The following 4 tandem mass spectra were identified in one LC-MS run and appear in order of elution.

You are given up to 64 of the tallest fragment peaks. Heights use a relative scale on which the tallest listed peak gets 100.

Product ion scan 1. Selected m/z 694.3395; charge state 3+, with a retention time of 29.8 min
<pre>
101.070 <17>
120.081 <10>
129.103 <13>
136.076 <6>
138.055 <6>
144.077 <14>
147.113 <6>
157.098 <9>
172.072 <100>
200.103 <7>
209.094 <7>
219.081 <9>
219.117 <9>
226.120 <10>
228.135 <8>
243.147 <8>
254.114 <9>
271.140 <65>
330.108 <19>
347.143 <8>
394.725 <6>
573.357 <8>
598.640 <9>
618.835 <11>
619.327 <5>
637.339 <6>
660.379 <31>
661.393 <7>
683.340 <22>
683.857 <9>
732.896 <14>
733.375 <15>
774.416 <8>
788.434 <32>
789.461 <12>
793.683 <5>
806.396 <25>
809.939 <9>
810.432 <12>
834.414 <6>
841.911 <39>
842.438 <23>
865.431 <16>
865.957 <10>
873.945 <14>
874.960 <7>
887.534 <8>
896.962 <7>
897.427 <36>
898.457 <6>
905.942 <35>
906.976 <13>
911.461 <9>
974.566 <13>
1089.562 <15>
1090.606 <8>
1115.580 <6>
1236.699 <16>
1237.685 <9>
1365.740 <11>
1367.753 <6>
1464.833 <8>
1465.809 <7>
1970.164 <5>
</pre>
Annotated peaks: 172.07 b2+, 271.14 b3+, 841.91 y15++, 897.43 y16-NH3++, 905.94 y16++, 788.43 y7+, 660.38 y6+, 806.40 y14++, 683.34 y12++, 101.07 imm. Q, 1089.56 y10+, 873.95 y16-CH4SO++, 144.08 a2+, 129.10 y1-H2O+, 120.08 imm. F, 219.08 internal AM(+15.99), 157.10 internal GV, 254.11 b3-NH3+, 228.14 internal VQ, 243.15 a3+, 200.10 internal QA, 394.73 y7++, 147.11 y1+
Putative IDs: {"NGVQAM(+15.99)VEFDSVQSAQRAK": "99%"}
Calculated mass: 2080.0008 Da
Backbone bonds with an ion: 9 of 18

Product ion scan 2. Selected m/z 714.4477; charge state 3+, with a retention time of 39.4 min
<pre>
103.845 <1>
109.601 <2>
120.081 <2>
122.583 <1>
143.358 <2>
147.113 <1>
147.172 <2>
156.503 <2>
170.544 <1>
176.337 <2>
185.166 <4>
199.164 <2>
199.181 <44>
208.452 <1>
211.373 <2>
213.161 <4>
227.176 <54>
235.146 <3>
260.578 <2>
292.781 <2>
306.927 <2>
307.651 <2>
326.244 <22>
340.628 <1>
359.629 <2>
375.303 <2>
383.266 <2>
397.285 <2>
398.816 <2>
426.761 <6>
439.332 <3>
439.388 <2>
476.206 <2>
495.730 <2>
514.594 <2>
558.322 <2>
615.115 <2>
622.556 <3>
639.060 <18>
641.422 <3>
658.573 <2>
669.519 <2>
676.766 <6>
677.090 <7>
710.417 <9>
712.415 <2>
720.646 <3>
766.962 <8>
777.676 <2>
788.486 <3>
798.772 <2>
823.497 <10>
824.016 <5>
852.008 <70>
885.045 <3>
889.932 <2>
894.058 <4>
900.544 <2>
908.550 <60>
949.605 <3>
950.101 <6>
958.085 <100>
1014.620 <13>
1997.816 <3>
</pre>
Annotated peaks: 958.09 y17++, 852.01 y15++, 908.55 y16++, 227.18 b2+, 199.18 a2+, 326.24 b3+, 639.06 y17+++, 1014.62 y18++, 823.50 y14++, 710.42 y12++, 766.96 y13++, 426.76 y7++, 213.16 internal IV, 185.17 internal IV-CO, 439.33 b4+, 383.27 internal IVLG, 147.11 y1+
Putative IDs: {"IIVLGLLPRGEKPNPLRQK": "99%"}
Calculated mass: 2140.3208 Da
Backbone bonds with an ion: 9 of 18

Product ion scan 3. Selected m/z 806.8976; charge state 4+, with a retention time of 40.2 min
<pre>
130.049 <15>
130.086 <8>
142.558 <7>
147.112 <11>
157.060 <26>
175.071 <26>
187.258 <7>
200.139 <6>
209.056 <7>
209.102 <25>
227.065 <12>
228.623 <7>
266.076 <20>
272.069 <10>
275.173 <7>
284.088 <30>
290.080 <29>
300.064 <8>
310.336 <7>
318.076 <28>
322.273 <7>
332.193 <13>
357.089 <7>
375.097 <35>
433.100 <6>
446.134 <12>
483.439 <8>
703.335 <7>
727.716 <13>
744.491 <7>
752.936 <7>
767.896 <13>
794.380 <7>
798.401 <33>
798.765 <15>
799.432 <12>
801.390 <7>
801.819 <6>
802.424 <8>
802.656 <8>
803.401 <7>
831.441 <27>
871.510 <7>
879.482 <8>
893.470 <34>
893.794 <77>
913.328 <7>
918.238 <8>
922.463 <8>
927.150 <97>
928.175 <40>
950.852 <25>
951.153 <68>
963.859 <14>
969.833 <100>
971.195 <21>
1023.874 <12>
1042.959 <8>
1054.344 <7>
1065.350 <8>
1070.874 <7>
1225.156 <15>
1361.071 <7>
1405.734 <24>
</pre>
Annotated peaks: 969.83 y26+++, 927.15 y24+++, 375.10 b3+, 893.47 y23+++, 290.08 a2+, 318.08 b2+, 831.44 y22+++, 130.05 a1+, 332.19 y3+, 446.13 b4+, 147.11 y1+, 802.42 y7+, 300.06 b2-H2O+, 130.09 y1-NH3+, 275.17 y2+, 357.09 b3-H2O+
Putative IDs: {"(+42.01)-DC(+57.02)GATWVVLGHSERRHVFGESDELIGQK": "90%"}
Calculated mass: 3223.5469 Da
Backbone bonds with an ion: 9 of 27

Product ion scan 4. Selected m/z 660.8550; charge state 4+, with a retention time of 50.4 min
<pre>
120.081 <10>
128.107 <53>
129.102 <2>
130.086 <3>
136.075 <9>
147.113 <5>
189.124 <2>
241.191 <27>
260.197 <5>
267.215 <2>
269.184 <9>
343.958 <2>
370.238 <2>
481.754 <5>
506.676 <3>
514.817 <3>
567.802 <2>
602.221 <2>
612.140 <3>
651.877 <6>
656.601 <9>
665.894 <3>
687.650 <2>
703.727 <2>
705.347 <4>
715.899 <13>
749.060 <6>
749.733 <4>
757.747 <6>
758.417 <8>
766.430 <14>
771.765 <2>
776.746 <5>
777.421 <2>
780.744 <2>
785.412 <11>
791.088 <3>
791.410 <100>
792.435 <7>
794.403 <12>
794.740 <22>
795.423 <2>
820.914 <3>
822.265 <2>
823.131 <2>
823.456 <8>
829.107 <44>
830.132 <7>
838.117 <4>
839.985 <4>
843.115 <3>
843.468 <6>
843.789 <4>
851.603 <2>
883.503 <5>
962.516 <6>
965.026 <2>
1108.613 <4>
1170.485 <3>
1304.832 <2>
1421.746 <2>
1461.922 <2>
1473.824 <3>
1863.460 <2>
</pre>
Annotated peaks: 791.41 y20+++, 128.11 a1+, 829.11 y21+++, 241.19 a2+, 794.74 b20+++ M+1, 766.43 y13++, 715.90 y12++, 794.40 b20+++, 120.08 imm. F, 136.08 imm. Y, 269.18 b2+, 656.60 precursor-NH3++++, 147.11 y1+, 481.75 b8++, 260.20 y2+, 130.09 y1-NH3+, 514.82 y8++, 370.24 b3+, 965.03 y16++, 129.10 y1-H2O+
Putative IDs: {"(+42.01)-ILTERGYSFTTTAEREIVRDIK": "90%"}
Calculated mass: 2639.3919 Da
Backbone bonds with an ion: 10 of 21

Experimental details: The sample was taken from Homo sapiens. Digest: trypsin. The fragmentation method was HCD.